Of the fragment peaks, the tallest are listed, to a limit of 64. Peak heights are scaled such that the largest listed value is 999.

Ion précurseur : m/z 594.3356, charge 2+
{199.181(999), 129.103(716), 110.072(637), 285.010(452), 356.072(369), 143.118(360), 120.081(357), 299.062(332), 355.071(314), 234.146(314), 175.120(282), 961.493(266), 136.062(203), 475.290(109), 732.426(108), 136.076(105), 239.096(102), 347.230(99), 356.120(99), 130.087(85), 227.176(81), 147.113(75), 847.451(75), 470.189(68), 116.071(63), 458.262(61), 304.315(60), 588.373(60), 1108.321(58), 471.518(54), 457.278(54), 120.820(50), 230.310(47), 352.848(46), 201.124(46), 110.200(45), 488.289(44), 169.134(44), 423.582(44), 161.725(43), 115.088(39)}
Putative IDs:
1) LLNDGSIQISK: 99%
Modifications: none
Elemental formula: C51H90N14O18
Calculated monoisotopic mass: 1186.6558 Da
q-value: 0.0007
Species: Exaiptasia diaphana
Residues the ladder does not order: G5-S6
Identified fragments: 147.113 is y1, 234.146 is y2, 347.230 is y3, 475.290 is y4, 588.373 is y5, 732.426 is y7, 847.451 is y8, 961.493 is y9, 227.176 is b2, 129.103 is y1-H2O, 130.087 is y1-NH3, 457.278 is y4-H2O, 458.262 is y4-NH3, 199.181 is a2

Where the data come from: The specimen is from Exaiptasia diaphana. Sample details: material: whole anemones; extract: TiO2 phosphopeptide enrichment after high pH fractionation. Enzyme used for proteolysis: trypsin. Note that fragments of known charge are reported as if singly charged.